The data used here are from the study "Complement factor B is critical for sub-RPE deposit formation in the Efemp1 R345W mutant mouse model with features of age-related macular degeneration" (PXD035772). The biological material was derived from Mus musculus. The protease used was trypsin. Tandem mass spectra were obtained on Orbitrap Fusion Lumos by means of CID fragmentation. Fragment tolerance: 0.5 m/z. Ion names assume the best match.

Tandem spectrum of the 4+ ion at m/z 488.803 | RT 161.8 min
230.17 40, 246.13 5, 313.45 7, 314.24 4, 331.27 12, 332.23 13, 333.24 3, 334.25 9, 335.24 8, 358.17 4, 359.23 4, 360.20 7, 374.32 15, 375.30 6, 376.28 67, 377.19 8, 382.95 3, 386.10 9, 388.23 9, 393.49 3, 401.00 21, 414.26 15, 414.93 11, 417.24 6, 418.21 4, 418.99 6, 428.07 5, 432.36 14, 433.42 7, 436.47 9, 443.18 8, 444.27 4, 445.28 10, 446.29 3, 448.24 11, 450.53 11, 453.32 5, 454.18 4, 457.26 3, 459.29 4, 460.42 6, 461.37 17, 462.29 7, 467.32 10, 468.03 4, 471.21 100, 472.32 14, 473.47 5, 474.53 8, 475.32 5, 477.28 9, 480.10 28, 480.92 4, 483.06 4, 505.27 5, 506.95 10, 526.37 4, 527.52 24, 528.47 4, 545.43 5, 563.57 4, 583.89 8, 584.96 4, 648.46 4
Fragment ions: y1 +K(+229.16) 376.28; y8(2+) 527.52; b6(2+) 450.53; b7(2+) +L 506.95; y7(2+) or y2-18 471.21; y1 13C 377.19
Best match: K(+229.16)GLEELLIGGSHLK(+229.16), probability 80%